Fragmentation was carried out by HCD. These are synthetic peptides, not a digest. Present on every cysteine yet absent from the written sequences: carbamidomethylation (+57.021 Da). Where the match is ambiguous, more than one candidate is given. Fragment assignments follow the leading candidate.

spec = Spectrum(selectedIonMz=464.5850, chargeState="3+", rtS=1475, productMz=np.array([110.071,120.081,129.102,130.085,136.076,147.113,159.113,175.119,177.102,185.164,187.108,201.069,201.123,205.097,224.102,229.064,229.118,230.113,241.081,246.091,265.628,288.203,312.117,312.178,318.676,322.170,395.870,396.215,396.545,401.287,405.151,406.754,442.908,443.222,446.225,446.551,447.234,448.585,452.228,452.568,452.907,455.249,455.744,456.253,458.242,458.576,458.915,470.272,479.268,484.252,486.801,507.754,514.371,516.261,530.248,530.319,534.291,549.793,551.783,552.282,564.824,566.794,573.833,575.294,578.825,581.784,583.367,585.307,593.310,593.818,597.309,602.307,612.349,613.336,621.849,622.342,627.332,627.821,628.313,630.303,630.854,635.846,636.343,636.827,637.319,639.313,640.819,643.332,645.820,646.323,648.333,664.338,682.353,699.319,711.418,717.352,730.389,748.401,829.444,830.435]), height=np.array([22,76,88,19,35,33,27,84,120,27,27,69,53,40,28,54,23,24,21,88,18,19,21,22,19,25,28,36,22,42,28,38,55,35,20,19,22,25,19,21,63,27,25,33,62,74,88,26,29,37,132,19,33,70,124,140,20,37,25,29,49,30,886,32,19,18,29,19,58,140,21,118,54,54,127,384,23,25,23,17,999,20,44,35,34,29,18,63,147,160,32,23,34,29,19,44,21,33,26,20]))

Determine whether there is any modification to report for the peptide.
The answer is no.

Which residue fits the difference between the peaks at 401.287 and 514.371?
It works out to 113.084, which fits leucine or isoleucine (L/I) (residue mass 113.084).

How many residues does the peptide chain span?
It contains 12 residues.

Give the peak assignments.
{"y1 +R": 175.119, "y2 +L": 288.203, "y3 +L": 401.287, "y4 +I": 514.371, "y8 2+": 486.801, "y9 2+ +S": 530.319, "y10 2+ +S": 573.833, "y11 2+ +N": 630.854, "b2 +MN": 246.091, "y10-H2O 2+": 564.824, "y11-H2O 2+": 621.849, "y11-NH3 2+": 622.342, "b2-NH3": 229.064}

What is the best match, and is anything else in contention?
1. MNSSSRSQILLR (prob. 99%)

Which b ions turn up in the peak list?
b2.

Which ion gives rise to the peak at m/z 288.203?
The peak at m/z 288.203 is assigned to y2, which represents the last 2 residues (LR), charge 1+.